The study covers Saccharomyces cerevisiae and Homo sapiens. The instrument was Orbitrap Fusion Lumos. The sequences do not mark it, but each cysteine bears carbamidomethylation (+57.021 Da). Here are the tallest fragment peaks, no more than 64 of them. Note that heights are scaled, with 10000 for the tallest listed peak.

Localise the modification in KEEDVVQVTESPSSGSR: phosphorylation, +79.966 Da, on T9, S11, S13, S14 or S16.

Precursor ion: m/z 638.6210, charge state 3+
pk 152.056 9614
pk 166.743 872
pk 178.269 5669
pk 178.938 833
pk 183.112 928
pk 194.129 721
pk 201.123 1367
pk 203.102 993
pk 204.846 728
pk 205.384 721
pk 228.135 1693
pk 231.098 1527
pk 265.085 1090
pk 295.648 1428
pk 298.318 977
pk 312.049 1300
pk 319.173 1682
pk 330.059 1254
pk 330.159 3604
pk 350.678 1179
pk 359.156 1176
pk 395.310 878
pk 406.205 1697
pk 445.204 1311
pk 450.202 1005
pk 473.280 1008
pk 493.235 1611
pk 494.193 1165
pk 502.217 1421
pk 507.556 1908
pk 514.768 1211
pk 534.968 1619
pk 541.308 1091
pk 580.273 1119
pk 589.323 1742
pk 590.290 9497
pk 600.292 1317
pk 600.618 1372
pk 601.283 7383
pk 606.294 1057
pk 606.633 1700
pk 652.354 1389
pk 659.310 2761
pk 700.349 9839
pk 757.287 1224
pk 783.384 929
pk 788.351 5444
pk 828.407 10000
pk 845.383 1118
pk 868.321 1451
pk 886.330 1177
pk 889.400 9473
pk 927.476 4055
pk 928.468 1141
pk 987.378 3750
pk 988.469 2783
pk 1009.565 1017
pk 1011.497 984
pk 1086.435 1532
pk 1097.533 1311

The modification resides on S11; written in full, KEEDVVQVTES[Phospho]PSSGSR. Ion(s) b9(2+) at 514.768, y7 at 757.287 and y8 at 886.330: match for S11, no match for T9. When tested against y6(2+) at 295.648, y5 at 493.235 and y6 at 590.290, the placement at S11 holds and the placement at S13 does not. S11, not S14, is consistent with y6(2+) at 295.648, y5 at 493.235 and y6 at 590.290.

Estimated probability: 0.99
Explained peaks:
b7	828.407
b6	700.349
y6	590.290
y9-H3PO4	889.400
b5	601.283
y8-H3PO4	788.351
b8	927.476
y9	987.378
y7-H3PO4(2+)	330.159
y10-H3PO4	988.469
y7-H3PO4	659.310
y4	406.205
internal VQ	228.135
y3	319.173
y5	493.235
y10	1086.435
internal TE	231.098
y8-H2O	868.321
y6(2+)	295.648
b4	502.217
internal VT	201.123
y9-H3PO4(2+)	445.204
y7	757.287
b9(2+)	514.768
b6(2+)	350.678
y8	886.330
y9(2+)	494.193
b8+i	928.468
internal TE-CO	203.102
b9-NH3	1011.497
internal VT-H2O	183.112